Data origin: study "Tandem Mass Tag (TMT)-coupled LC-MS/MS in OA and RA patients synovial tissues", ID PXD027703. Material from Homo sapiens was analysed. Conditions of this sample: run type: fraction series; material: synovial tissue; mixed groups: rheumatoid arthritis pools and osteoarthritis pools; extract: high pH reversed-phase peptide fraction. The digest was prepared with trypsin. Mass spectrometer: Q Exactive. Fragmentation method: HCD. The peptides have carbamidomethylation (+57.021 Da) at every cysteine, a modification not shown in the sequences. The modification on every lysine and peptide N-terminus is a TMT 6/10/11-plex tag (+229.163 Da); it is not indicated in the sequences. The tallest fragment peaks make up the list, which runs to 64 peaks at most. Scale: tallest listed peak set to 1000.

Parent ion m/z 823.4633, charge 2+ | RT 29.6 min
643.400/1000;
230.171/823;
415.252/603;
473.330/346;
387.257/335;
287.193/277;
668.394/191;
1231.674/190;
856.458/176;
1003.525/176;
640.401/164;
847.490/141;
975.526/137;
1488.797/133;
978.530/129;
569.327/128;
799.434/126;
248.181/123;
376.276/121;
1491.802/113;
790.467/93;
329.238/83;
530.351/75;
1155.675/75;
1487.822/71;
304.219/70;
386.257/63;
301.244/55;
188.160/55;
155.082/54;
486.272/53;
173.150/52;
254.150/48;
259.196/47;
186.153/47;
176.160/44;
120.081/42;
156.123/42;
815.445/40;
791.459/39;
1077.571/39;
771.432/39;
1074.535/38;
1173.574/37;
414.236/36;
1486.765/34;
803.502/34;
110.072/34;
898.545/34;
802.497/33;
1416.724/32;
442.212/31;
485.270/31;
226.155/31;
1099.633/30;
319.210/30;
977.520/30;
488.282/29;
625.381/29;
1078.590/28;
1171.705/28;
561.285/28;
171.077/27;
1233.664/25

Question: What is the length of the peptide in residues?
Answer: 12 residues long.

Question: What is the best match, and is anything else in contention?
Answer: GQPGVMGFP[Oxidation]GPK 99%

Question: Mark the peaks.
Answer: [(643.400, "y4"), (230.171, "tag ion"), (415.252, "b2"), (473.330, "y2"), (387.257, "a2"), (287.193, "b1"), (668.394, "b5"), (1231.674, "y10"), (856.458, "b7"), (1003.525, "b8"), (640.401, "a5"), (847.490, "y6"), (975.526, "a8"), (978.530, "y7"), (569.327, "b4"), (799.434, "b6"), (376.276, "y1"), (790.467, "y5"), (530.351, "y3"), (155.082, "internal PG"), (254.150, "internal PGV"), (259.196, "a1"), (120.081, "imm. F"), (442.212, "internal PGVMG"), (171.077, "internal P[Oxidation]G")]

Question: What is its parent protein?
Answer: Collagen alpha-1(II) chain (COL2A1, P02458), residues 597 to 608; it is shared, with other genes numbering 1.

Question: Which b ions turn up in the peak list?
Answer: b1, b2, b4, b5, b6, b7 and b8.

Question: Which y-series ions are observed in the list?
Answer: y1, y2, y3, y4, y5, y6, y7 and y10.

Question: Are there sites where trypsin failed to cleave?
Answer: It has none.